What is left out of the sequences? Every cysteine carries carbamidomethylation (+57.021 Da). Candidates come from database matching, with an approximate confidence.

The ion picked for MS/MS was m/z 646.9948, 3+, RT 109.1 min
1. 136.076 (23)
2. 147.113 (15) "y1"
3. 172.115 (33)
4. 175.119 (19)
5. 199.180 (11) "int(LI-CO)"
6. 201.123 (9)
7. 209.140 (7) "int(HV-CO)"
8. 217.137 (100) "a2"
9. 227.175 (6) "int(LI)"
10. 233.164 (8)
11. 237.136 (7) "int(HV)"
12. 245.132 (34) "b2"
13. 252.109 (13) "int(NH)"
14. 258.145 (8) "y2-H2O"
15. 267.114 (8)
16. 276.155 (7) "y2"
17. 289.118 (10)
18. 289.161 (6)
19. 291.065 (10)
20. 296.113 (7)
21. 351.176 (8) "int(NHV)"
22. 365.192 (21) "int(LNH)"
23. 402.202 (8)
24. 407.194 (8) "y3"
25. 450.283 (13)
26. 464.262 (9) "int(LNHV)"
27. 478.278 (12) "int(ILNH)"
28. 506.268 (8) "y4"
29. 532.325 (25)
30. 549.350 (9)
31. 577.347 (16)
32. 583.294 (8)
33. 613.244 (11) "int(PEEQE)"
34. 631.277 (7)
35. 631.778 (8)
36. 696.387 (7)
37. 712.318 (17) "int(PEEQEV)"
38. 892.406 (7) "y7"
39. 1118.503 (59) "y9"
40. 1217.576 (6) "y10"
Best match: MLILNHVPEEQEVMEK (very high)
Precursor mass error: +1.8 ppm
Explained intensity: 62%
Bond coverage: 8 of 15
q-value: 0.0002
Source protein: Saposin B-type domain-containing protein (spp-13, O17387)
Position in protein: 65-80
Species: Caenorhabditis elegans

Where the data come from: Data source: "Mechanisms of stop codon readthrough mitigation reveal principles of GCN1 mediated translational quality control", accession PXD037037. The study's record names Caenorhabditis elegans and Homo sapiens. Proteins were digested with trypsin. MS/MS on Q Exactive HF, fragmentation by HCD.